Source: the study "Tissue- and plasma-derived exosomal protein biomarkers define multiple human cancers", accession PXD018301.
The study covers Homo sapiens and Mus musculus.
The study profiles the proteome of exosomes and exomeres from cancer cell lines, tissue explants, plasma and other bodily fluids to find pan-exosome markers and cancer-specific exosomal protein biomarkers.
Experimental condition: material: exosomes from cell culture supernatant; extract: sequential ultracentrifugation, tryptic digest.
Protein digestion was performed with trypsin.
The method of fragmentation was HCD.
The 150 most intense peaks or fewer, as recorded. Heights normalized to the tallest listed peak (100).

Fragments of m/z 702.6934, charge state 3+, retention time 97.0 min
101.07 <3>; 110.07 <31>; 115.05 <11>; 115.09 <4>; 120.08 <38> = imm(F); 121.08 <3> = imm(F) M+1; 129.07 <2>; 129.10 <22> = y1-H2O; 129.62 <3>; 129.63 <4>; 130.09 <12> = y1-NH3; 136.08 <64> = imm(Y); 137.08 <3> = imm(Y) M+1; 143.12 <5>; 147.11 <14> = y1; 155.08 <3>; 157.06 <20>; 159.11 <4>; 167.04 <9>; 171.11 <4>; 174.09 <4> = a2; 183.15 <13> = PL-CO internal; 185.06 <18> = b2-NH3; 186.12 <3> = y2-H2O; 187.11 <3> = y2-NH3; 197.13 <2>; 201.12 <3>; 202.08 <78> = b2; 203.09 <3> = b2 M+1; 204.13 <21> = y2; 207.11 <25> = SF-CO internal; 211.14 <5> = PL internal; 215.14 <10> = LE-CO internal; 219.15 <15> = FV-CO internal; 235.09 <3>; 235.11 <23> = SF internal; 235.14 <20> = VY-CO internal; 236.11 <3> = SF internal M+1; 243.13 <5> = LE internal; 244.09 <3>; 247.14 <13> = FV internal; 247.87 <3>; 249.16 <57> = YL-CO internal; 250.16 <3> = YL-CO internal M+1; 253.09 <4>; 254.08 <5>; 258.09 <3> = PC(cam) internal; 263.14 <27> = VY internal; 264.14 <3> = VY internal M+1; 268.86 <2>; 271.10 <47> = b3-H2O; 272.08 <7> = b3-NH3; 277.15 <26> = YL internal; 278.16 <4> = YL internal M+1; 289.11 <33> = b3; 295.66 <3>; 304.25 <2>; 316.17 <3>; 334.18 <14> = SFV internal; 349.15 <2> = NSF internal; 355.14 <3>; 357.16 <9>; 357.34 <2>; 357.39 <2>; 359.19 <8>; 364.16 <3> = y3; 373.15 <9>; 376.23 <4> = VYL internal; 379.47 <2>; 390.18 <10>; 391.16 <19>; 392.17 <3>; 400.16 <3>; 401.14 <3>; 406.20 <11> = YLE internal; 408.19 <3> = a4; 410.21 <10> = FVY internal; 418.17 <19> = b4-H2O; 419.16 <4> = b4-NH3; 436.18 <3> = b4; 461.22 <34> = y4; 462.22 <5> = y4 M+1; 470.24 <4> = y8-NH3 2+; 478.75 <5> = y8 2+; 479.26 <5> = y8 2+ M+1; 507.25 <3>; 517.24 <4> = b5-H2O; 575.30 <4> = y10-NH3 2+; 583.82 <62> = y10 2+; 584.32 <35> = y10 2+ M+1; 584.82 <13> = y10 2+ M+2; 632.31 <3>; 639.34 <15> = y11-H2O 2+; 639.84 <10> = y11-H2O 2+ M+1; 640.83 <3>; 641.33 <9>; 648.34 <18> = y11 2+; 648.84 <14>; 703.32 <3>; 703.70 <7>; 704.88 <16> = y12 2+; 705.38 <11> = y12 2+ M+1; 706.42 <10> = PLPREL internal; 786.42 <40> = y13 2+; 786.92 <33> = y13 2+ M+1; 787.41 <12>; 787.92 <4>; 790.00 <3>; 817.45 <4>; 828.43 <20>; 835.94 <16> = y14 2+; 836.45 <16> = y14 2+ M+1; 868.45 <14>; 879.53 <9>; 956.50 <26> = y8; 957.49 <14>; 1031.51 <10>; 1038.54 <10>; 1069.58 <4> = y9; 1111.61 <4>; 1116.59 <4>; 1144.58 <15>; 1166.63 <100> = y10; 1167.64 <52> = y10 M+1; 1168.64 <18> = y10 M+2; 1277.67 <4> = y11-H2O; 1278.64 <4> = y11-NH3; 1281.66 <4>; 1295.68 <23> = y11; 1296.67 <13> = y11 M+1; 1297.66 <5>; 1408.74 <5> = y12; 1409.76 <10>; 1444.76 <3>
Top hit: SNSFVYLEPLPRELPC(cam)GK [confident]
Formula: C95H148N24O28S; Intensity explained: 77%; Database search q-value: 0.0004; Protein's organism: Bos taurus; Measured neutral mass: 2105.058 Da